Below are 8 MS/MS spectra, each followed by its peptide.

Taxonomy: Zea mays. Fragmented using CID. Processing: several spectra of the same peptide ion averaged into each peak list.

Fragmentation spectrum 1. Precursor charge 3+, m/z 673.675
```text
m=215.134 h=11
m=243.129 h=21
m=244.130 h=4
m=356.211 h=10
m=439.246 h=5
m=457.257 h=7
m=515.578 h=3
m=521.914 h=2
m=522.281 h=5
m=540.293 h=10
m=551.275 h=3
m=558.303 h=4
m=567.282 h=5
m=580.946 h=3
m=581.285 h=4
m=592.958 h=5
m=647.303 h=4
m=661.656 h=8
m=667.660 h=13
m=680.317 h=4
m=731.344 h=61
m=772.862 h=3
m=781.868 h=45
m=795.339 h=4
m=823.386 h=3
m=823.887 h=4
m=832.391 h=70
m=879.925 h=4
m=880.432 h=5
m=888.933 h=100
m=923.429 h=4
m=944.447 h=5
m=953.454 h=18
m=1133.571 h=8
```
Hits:
#1 LELTTPAC(cam)PIKDEFEQK - 0.99
Molecular formula: C89H143N21O30S; Bonds covered: 11 of 16; Order not shown by the fragments: P6-A7, P9-I10, F14-K17
Matched peaks:
```text
m=215.134 h=11 "a2"
m=243.129 h=21 "b2"
m=244.130 h=4 "internal-KD"
m=356.211 h=10 "b3"
m=439.246 h=5 "b4-H2O"
m=457.257 h=7 "b4"
m=515.578 h=3 "?"
m=521.914 h=2 "?"
m=522.281 h=5 "?"
m=540.293 h=10 "b5-H2O"
m=551.275 h=3 "y4"
m=558.303 h=4 "b5"
m=567.282 h=5 "y9²⁺"
m=580.946 h=3 "?"
m=581.285 h=4 "?"
m=592.958 h=5 "y15³⁺"
m=647.303 h=4 "y10²⁺"
m=661.656 h=8 "?"
m=667.660 h=13 "precursor-H2O³⁺"
m=680.317 h=4 "y5"
m=731.344 h=61 "y12²⁺"
m=772.862 h=3 "y13-H2O²⁺"
m=781.868 h=45 "y13²⁺"
m=795.339 h=4 "y6"
m=823.386 h=3 "y14-H2O²⁺"
m=823.887 h=4 "y14-NH3²⁺"
m=832.391 h=70 "y14²⁺"
m=879.925 h=4 "y15-H2O²⁺"
m=880.432 h=5 "y15-NH3²⁺"
m=888.933 h=100 "y15²⁺"
m=923.429 h=4 "y7"
m=944.447 h=5 "y16-H2O²⁺"
m=953.454 h=18 "y16²⁺"
m=1133.571 h=8 "y9"
```

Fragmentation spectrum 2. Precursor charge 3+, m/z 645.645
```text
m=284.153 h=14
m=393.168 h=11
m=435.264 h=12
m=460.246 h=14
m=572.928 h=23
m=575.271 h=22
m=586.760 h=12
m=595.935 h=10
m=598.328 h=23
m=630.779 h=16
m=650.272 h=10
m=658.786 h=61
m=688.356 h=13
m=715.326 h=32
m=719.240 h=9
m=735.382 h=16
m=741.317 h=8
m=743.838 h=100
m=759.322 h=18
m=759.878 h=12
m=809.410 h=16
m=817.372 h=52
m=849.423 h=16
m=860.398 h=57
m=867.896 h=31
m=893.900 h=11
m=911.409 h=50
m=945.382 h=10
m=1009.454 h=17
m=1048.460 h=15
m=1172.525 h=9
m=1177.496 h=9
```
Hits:
#1 ISTFGLGSYC(cam)NHYFLR - 0.99
Molecular formula: C89H127N23O24S; Bonds covered: 12 of 15; Order not shown by the fragments: G7-S8, F14-R16
Matched peaks:
```text
m=284.153 h=14 "b3-H2O"
m=393.168 h=11 "internal-STFG"
m=435.264 h=12 "y3"
m=460.246 h=14 "?"
m=572.928 h=23 "?"
m=575.271 h=22 "?"
m=586.760 h=12 "y8²⁺"
m=595.935 h=10 "?"
m=598.328 h=23 "y4"
m=630.779 h=16 "?"
m=650.272 h=10 "y10-NH3²⁺"
m=658.786 h=61 "y10²⁺"
m=688.356 h=13 "?"
m=715.326 h=32 "y11²⁺"
m=719.240 h=9 "?"
m=735.382 h=16 "y5"
m=741.317 h=8 "?"
m=743.838 h=100 "y12²⁺"
m=759.322 h=18 "?"
m=759.878 h=12 "?"
m=809.410 h=16 "?"
m=817.372 h=52 "y13²⁺"
m=849.423 h=16 "y6"
m=860.398 h=57 "?"
m=867.896 h=31 "y14²⁺"
m=893.900 h=11 "?"
m=911.409 h=50 "y15²⁺"
m=945.382 h=10 "?"
m=1009.454 h=17 "y7"
m=1048.460 h=15 "?"
m=1172.525 h=9 "?"
m=1177.496 h=9 "?"
```

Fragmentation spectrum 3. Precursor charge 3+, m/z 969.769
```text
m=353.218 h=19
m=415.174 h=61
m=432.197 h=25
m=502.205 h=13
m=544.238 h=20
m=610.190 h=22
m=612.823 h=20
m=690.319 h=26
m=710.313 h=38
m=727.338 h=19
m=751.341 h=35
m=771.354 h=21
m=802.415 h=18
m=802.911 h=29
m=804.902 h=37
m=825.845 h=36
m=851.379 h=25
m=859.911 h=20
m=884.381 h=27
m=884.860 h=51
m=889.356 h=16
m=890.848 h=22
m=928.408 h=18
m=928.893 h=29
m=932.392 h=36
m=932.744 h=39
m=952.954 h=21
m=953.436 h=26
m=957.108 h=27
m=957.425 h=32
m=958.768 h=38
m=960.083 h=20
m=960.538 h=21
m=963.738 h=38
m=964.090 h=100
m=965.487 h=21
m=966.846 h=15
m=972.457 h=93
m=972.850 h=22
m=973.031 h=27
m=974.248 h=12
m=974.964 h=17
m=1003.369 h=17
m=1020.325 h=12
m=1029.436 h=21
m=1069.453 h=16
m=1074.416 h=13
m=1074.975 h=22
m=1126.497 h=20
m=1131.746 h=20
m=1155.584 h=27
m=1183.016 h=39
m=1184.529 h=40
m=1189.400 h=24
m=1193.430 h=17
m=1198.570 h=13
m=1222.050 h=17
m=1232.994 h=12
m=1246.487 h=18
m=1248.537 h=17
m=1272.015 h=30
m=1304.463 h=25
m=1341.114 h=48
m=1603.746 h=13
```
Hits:
#1 IGDEQSEEDADDGPPELLFVHGGHTDK - 0.90
Molecular formula: C123H183N33O49; Bonds covered: 8 of 26; Order not shown by the fragments: I1-E4, S6-E7, E8-D9, G13-V20, H21-K27
Matched peaks:
```text
m=353.218 h=19 "?"
m=415.174 h=61 "b4"
m=432.197 h=25 "?"
m=502.205 h=13 "?"
m=544.238 h=20 "?"
m=610.190 h=22 "?"
m=612.823 h=20 "?"
m=690.319 h=26 "?"
m=710.313 h=38 "?"
m=727.338 h=19 "?"
m=751.341 h=35 "y7"
m=771.354 h=21 "?"
m=802.415 h=18 "y15²⁺"
m=802.911 h=29 "y15²⁺+i"
m=804.902 h=37 "?"
m=825.845 h=36 "?"
m=851.379 h=25 "y16-NH3²⁺"
m=859.911 h=20 "y16²⁺"
m=884.381 h=27 "?"
m=884.860 h=51 "?"
m=889.356 h=16 "?"
m=890.848 h=22 "?"
m=928.408 h=18 "?"
m=928.893 h=29 "?"
m=932.392 h=36 "?"
m=932.744 h=39 "?"
m=952.954 h=21 "y18²⁺"
m=953.436 h=26 "?"
m=957.108 h=27 "?"
m=957.425 h=32 "?"
m=958.768 h=38 "?"
m=960.083 h=20 "?"
m=960.538 h=21 "?"
m=963.738 h=38 "precursor-H2O³⁺"
m=964.090 h=100 "precursor-NH3³⁺"
m=965.487 h=21 "?"
m=966.846 h=15 "?"
m=972.457 h=93 "?"
m=972.850 h=22 "?"
m=973.031 h=27 "?"
m=974.248 h=12 "?"
m=974.964 h=17 "?"
m=1003.369 h=17 "b9"
m=1020.325 h=12 "?"
m=1029.436 h=21 "?"
m=1069.453 h=16 "?"
m=1074.416 h=13 "b10"
m=1074.975 h=22 "y20²⁺"
m=1126.497 h=20 "?"
m=1131.746 h=20 "?"
m=1155.584 h=27 "?"
m=1183.016 h=39 "y22²⁺"
m=1184.529 h=40 "?"
m=1189.400 h=24 "b11"
m=1193.430 h=17 "?"
m=1198.570 h=13 "?"
m=1222.050 h=17 "?"
m=1232.994 h=12 "?"
m=1246.487 h=18 "?"
m=1248.537 h=17 "?"
m=1272.015 h=30 "?"
m=1304.463 h=25 "b12"
m=1341.114 h=48 "?"
m=1603.746 h=13 "y15"
```

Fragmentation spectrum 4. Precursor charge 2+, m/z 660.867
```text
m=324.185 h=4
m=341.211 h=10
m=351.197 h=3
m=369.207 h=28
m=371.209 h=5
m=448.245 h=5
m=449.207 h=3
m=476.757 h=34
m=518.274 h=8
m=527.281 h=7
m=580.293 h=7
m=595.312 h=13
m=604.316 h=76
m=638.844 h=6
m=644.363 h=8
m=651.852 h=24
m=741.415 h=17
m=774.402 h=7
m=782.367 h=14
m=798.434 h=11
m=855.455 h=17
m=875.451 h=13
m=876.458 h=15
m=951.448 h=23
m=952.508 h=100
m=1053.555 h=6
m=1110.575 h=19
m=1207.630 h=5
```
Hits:
#1 IPGTPGGPPVTATR - 0.99
Molecular formula: C58H97N17O18; Bonds covered: 10 of 13; Order not shown by the fragments: T11-R14
Matched peaks:
```text
m=324.185 h=4 "?"
m=341.211 h=10 "a4"
m=351.197 h=3 "b4-H2O"
m=369.207 h=28 "b4"
m=371.209 h=5 "y7²⁺"
m=448.245 h=5 "y4"
m=449.207 h=3 "?"
m=476.757 h=34 "y10²⁺"
m=518.274 h=8 "y11-H2O²⁺"
m=527.281 h=7 "y11²⁺"
m=580.293 h=7 "?"
m=595.312 h=13 "y13-H2O²⁺"
m=604.316 h=76 "y13²⁺"
m=638.844 h=6 "?"
m=644.363 h=8 "y6"
m=651.852 h=24 "precursor-H2O²⁺"
m=741.415 h=17 "y7"
m=774.402 h=7 "b9"
m=782.367 h=14 "?"
m=798.434 h=11 "y8"
m=855.455 h=17 "y9"
m=875.451 h=13 "?"
m=876.458 h=15 "?"
m=951.448 h=23 "?"
m=952.508 h=100 "y10"
m=1053.555 h=6 "y11"
m=1110.575 h=19 "y12"
m=1207.630 h=5 "y13"
```

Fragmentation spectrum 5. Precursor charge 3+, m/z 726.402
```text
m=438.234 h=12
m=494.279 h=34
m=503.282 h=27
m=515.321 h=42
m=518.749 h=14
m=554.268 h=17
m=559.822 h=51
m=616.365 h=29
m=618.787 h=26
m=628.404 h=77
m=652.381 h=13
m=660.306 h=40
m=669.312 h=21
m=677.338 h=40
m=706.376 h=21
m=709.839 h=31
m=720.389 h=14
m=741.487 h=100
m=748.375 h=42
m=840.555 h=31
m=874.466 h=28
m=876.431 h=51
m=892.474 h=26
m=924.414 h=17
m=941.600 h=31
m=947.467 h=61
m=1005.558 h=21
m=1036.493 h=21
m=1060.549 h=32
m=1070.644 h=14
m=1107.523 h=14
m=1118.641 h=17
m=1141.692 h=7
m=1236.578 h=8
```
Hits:
#1 IVTGHNADDIAETVLLNILR - 0.90
Molecular formula: C95H161N27O31; Bonds covered: 7 of 19; Order not shown by the fragments: I1-I10, N17-R20
Matched peaks:
```text
m=438.234 h=12 "?"
m=494.279 h=34 "?"
m=503.282 h=27 "?"
m=515.321 h=42 "y4"
m=518.749 h=14 "b10²⁺"
m=554.268 h=17 "b11²⁺"
m=559.822 h=51 "?"
m=616.365 h=29 "?"
m=618.787 h=26 "b12²⁺"
m=628.404 h=77 "y5"
m=652.381 h=13 "?"
m=660.306 h=40 "b13-H2O²⁺"
m=669.312 h=21 "b13²⁺"
m=677.338 h=40 "?"
m=706.376 h=21 "?"
m=709.839 h=31 "b14-H2O²⁺"
m=720.389 h=14 "precursor-H2O³⁺"
m=741.487 h=100 "y6"
m=748.375 h=42 "?"
m=840.555 h=31 "y7"
m=874.466 h=28 "?"
m=876.431 h=51 "?"
m=892.474 h=26 "?"
m=924.414 h=17 "?"
m=941.600 h=31 "y8"
m=947.467 h=61 "?"
m=1005.558 h=21 "?"
m=1036.493 h=21 "b10"
m=1060.549 h=32 "?"
m=1070.644 h=14 "y9"
m=1107.523 h=14 "b11"
m=1118.641 h=17 "?"
m=1141.692 h=7 "?"
m=1236.578 h=8 "b12"
```

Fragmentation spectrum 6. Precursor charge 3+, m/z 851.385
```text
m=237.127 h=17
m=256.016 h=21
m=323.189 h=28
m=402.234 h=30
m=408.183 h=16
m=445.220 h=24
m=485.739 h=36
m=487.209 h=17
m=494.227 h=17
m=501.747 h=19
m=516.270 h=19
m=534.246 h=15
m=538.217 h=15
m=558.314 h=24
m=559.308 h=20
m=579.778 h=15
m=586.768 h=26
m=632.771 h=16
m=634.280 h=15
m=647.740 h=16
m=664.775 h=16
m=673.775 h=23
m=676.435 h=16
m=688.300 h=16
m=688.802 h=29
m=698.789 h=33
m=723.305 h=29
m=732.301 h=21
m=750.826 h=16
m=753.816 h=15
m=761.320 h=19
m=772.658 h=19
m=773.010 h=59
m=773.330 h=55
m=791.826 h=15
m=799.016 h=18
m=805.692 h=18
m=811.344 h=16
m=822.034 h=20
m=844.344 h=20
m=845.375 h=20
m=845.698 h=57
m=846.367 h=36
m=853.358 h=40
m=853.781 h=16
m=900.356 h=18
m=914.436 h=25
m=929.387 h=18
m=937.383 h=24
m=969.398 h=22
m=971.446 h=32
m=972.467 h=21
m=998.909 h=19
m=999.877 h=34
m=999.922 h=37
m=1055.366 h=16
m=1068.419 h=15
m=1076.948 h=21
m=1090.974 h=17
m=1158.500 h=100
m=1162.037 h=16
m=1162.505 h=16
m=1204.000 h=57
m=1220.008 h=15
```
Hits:
#1 HVHALGDTTNGC(cam)MSTGPHYNPASK - 0.90
Molecular formula: C106H162N34O36S2; Bonds covered: 11 of 23; Order not shown by the fragments: H3-A4, D7-N10, G11-M13, S14-T15, G16-H18, P21-K24
Matched peaks:
```text
m=237.127 h=17 "b2"
m=256.016 h=21 "?"
m=323.189 h=28 "?"
m=402.234 h=30 "y4"
m=408.183 h=16 "?"
m=445.220 h=24 "b4"
m=485.739 h=36 "y9²⁺"
m=487.209 h=17 "?"
m=494.227 h=17 "?"
m=501.747 h=19 "?"
m=516.270 h=19 "y5"
m=534.246 h=15 "?"
m=538.217 h=15 "?"
m=558.314 h=24 "b5"
m=559.308 h=20 "?"
m=579.778 h=15 "y11²⁺"
m=586.768 h=26 "?"
m=632.771 h=16 "?"
m=634.280 h=15 "?"
m=647.740 h=16 "?"
m=664.775 h=16 "?"
m=673.775 h=23 "?"
m=676.435 h=16 "?"
m=688.300 h=16 "?"
m=688.802 h=29 "b13-H2O²⁺"
m=698.789 h=33 "?"
m=723.305 h=29 "?"
m=732.301 h=21 "b14-H2O²⁺"
m=750.826 h=16 "?"
m=753.816 h=15 "y14²⁺"
m=761.320 h=19 "?"
m=772.658 h=19 "y22³⁺"
m=773.010 h=59 "?"
m=773.330 h=55 "?"
m=791.826 h=15 "b15²⁺"
m=799.016 h=18 "?"
m=805.692 h=18 "y23³⁺"
m=811.344 h=16 "b16-H2O²⁺"
m=822.034 h=20 "?"
m=844.344 h=20 "?"
m=845.375 h=20 "precursor-H2O³⁺"
m=845.698 h=57 "precursor-NH3³⁺"
m=846.367 h=36 "?"
m=853.358 h=40 "?"
m=853.781 h=16 "?"
m=900.356 h=18 "?"
m=914.436 h=25 "b9-H2O"
m=929.387 h=18 "?"
m=937.383 h=24 "b18²⁺"
m=969.398 h=22 "y18²⁺"
m=971.446 h=32 "?"
m=972.467 h=21 "?"
m=998.909 h=19 "?"
m=999.877 h=34 "?"
m=999.922 h=37 "?"
m=1055.366 h=16 "?"
m=1068.419 h=15 "?"
m=1076.948 h=21 "?"
m=1090.974 h=17 "?"
m=1158.500 h=100 "y22²⁺"
m=1162.037 h=16 "?"
m=1162.505 h=16 "?"
m=1204.000 h=57 "?"
m=1220.008 h=15 "?"
```

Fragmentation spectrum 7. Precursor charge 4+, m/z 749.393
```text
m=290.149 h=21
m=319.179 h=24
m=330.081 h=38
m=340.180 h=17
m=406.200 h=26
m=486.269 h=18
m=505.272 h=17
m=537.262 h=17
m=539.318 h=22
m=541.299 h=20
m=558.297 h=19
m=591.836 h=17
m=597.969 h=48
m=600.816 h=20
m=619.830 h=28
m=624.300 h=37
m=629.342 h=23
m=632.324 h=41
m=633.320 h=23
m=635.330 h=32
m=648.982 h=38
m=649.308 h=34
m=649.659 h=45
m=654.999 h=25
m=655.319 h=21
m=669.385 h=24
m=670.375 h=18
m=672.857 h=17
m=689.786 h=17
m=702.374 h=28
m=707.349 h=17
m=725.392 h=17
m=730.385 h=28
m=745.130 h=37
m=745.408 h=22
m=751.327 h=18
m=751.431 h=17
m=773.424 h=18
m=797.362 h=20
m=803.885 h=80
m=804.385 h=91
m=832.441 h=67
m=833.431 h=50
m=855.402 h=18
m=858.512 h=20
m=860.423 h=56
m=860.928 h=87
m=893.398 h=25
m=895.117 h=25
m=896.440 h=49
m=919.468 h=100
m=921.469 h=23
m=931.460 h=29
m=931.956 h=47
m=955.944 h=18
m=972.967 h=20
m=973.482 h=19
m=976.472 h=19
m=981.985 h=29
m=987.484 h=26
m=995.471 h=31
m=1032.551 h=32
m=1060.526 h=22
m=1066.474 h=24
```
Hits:
#1 KVEAAAVASLNHDNADIAATLSSLNLSGNK - 0.90
Molecular formula: C126H212N38O46; Bonds covered: 9 of 29; Order not shown by the fragments: K1-V7, A8-D16, N25-K30
Matched peaks:
```text
m=290.149 h=21 "?"
m=319.179 h=24 "?"
m=330.081 h=38 "?"
m=340.180 h=17 "b3-NH3"
m=406.200 h=26 "?"
m=486.269 h=18 "?"
m=505.272 h=17 "?"
m=537.262 h=17 "?"
m=539.318 h=22 "?"
m=541.299 h=20 "?"
m=558.297 h=19 "y11-H2O²⁺"
m=591.836 h=17 "?"
m=597.969 h=48 "?"
m=600.816 h=20 "?"
m=619.830 h=28 "?"
m=624.300 h=37 "?"
m=629.342 h=23 "y13-H2O²⁺"
m=632.324 h=41 "y6"
m=633.320 h=23 "y6+i"
m=635.330 h=32 "?"
m=648.982 h=38 "?"
m=649.308 h=34 "?"
m=649.659 h=45 "?"
m=654.999 h=25 "b20³⁺"
m=655.319 h=21 "?"
m=669.385 h=24 "b7"
m=670.375 h=18 "?"
m=672.857 h=17 "?"
m=689.786 h=17 "?"
m=702.374 h=28 "?"
m=707.349 h=17 "?"
m=725.392 h=17 "?"
m=730.385 h=28 "?"
m=745.130 h=37 "precursor-NH3⁴⁺"
m=745.408 h=22 "y7"
m=751.327 h=18 "?"
m=751.431 h=17 "?"
m=773.424 h=18 "?"
m=797.362 h=20 "?"
m=803.885 h=80 "b16²⁺"
m=804.385 h=91 "b16²⁺+i"
m=832.441 h=67 "y8"
m=833.431 h=50 "y8+i"
m=855.402 h=18 "?"
m=858.512 h=20 "?"
m=860.423 h=56 "b17²⁺"
m=860.928 h=87 "b17²⁺+i"
m=893.398 h=25 "?"
m=895.117 h=25 "?"
m=896.440 h=49 "?"
m=919.468 h=100 "y9"
m=921.469 h=23 "?"
m=931.460 h=29 "b19²⁺"
m=931.956 h=47 "b19²⁺+i"
m=955.944 h=18 "?"
m=972.967 h=20 "b20-H2O²⁺"
m=973.482 h=19 "b20-NH3²⁺"
m=976.472 h=19 "?"
m=981.985 h=29 "b20²⁺"
m=987.484 h=26 "?"
m=995.471 h=31 "?"
m=1032.551 h=32 "y10"
m=1060.526 h=22 "?"
m=1066.474 h=24 "?"
```

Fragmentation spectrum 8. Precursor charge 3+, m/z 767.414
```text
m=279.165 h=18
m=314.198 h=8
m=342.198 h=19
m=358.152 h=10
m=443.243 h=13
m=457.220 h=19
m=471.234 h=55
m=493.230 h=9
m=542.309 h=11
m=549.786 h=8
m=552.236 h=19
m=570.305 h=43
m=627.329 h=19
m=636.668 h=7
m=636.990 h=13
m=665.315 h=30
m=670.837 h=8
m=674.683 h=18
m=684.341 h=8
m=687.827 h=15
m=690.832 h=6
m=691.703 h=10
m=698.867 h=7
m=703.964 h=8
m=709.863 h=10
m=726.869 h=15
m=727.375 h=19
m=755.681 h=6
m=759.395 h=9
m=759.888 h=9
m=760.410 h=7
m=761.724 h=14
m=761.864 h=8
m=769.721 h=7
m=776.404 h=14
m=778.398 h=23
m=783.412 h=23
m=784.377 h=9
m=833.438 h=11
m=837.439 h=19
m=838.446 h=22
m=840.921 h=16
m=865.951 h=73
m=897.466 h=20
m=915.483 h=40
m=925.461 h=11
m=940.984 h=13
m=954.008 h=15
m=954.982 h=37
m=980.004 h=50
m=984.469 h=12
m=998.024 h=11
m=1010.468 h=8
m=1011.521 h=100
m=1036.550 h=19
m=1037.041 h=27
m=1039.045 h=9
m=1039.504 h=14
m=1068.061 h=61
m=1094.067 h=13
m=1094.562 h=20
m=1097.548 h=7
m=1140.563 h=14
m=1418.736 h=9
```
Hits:
#1 LDIEVGGVVPLHTHPAGSELLF - 0.99
Molecular formula: C106H166N26O31; Bonds covered: 13 of 21; Order not shown by the fragments: P10-H14, P15-E19
Matched peaks:
```text
m=279.165 h=18 "y2"
m=314.198 h=8 "a3"
m=342.198 h=19 "b3"
m=358.152 h=10 "internal-DIE"
m=443.243 h=13 "a4"
m=457.220 h=19 "internal-DIEV"
m=471.234 h=55 "b4"
m=493.230 h=9 "?"
m=542.309 h=11 "a5"
m=549.786 h=8 "?"
m=552.236 h=19 "?"
m=570.305 h=43 "b5"
m=627.329 h=19 "b6"
m=636.668 h=7 "?"
m=636.990 h=13 "?"
m=665.315 h=30 "?"
m=670.837 h=8 "?"
m=674.683 h=18 "?"
m=684.341 h=8 "b7"
m=687.827 h=15 "?"
m=690.832 h=6 "?"
m=691.703 h=10 "?"
m=698.867 h=7 "?"
m=703.964 h=8 "?"
m=709.863 h=10 "y13²⁺"
m=726.869 h=15 "?"
m=727.375 h=19 "?"
m=755.681 h=6 "?"
m=759.395 h=9 "y14²⁺"
m=759.888 h=9 "y14²⁺+i"
m=760.410 h=7 "?"
m=761.724 h=14 "precursor-NH3³⁺"
m=761.864 h=8 "?"
m=769.721 h=7 "?"
m=776.404 h=14 "?"
m=778.398 h=23 "?"
m=783.412 h=23 "b8"
m=784.377 h=9 "?"
m=833.438 h=11 "y8"
m=837.439 h=19 "y16²⁺"
m=838.446 h=22 "?"
m=840.921 h=16 "?"
m=865.951 h=73 "y17²⁺"
m=897.466 h=20 "?"
m=915.483 h=40 "y18²⁺"
m=925.461 h=11 "?"
m=940.984 h=13 "?"
m=954.008 h=15 "?"
m=954.982 h=37 "b19²⁺"
m=980.004 h=50 "y19²⁺"
m=984.469 h=12 "?"
m=998.024 h=11 "?"
m=1010.468 h=8 "?"
m=1011.521 h=100 "b20²⁺"
m=1036.550 h=19 "y20²⁺"
m=1037.041 h=27 "y20²⁺+i"
m=1039.045 h=9 "?"
m=1039.504 h=14 "?"
m=1068.061 h=61 "b21²⁺"
m=1094.067 h=13 "y21²⁺"
m=1094.562 h=20 "y21²⁺+i"
m=1097.548 h=7 "?"
m=1140.563 h=14 "?"
m=1418.736 h=9 "y13"
```